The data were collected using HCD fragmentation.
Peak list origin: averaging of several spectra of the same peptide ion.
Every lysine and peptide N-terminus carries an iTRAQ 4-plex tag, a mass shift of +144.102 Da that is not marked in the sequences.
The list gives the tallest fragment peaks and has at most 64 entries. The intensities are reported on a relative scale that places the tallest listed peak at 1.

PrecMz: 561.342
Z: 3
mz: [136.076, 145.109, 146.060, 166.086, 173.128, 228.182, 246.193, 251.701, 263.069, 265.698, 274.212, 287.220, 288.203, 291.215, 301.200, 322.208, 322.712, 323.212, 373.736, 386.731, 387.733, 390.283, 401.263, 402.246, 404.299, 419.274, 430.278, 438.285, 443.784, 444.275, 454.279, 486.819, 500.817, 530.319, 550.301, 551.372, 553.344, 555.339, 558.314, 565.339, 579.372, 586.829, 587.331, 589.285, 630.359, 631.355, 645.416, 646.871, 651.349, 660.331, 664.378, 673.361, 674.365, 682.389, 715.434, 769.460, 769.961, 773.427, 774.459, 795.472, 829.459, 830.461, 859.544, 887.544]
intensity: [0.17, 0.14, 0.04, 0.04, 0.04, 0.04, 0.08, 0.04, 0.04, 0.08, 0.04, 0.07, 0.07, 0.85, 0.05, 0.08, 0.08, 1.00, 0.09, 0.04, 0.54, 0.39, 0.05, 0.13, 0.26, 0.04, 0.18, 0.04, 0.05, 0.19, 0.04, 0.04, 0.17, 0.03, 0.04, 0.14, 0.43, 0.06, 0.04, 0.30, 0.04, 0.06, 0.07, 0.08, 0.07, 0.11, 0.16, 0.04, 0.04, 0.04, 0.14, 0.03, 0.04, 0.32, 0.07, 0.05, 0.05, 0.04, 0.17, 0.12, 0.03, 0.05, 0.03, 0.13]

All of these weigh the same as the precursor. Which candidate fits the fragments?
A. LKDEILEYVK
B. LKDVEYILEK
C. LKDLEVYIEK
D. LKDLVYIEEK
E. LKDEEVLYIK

Option A, LKDEILEYVK.

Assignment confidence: confident, 99%
Interpreted peaks:
- imm Y, 136.08
- whole tag, 145.11
- b2++, 265.70
- y1, 291.22
- b3++, 323.21
- b4++, 387.73
- y2, 390.28
- b5++, 444.28
- b6++, 500.82
- y3, 553.34
- prec-H2O+++, 555.34
- b7++, 565.34
- int KDEI, 630.36
- b3, 645.42
- b8++, 646.87
- y4-H2O, 664.38
- y4, 682.39
- b4, 774.46
- y5, 795.47
- a5, 859.54
- b5, 887.54